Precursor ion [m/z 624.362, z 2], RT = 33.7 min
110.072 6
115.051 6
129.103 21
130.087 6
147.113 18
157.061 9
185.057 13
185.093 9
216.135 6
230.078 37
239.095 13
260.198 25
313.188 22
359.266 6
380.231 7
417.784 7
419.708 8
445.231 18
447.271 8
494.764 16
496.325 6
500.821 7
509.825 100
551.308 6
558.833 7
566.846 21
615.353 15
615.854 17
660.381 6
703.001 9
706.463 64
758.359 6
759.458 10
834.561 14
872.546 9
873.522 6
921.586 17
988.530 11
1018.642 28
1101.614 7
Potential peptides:
1) N(+0.98)NPSKPLHVIK | probable
2) NN(+0.98)PSKPLHVIK | outside chance
The peaks do not settle the modification site.
Matched intensity: 83%
Bonds covered: 9 of 10
Source protein: WD repeat-containing protein 1 (WDR1, O75083)
Observed mass: 1246.709 Da
Fragment annotation (top candidate):
110.072 6 H immonium
115.051 6 ?
129.103 21 y(1)-H2O
130.087 6 y(1)-NH3
147.113 18 y(1)
157.061 9 ?
185.057 13 ?
185.093 9 int PS
216.135 6 int SK
230.078 37 b(2)
239.095 13 ?
260.198 25 y(2)
313.188 22 int PSK
359.266 6 y(3)
380.231 7 ?
417.784 7 y(7)++
419.708 8 ?
445.231 18 b(8)++
447.271 8 int PLHV
494.764 16 b(9)++
496.325 6 y(4)
500.821 7 y(9)-H2O++
509.825 100 y(9)++
551.308 6 b(10)++
558.833 7 ?
566.846 21 y(10)++
615.353 15 precursor-H2O++
615.854 17 precursor-NH3++
660.381 6 int PSKPLH
703.001 9 ?
706.463 64 y(6)
758.359 6 ?
759.458 10 ?
834.561 14 y(7)
872.546 9 ?
873.522 6 ?
921.586 17 y(8)
988.530 11 b(9)
1018.642 28 y(9)
1101.614 7 b(10)

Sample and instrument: Source organism: Homo sapiens. Protein digestion was performed with trypsin. Fragmentation method: HCD.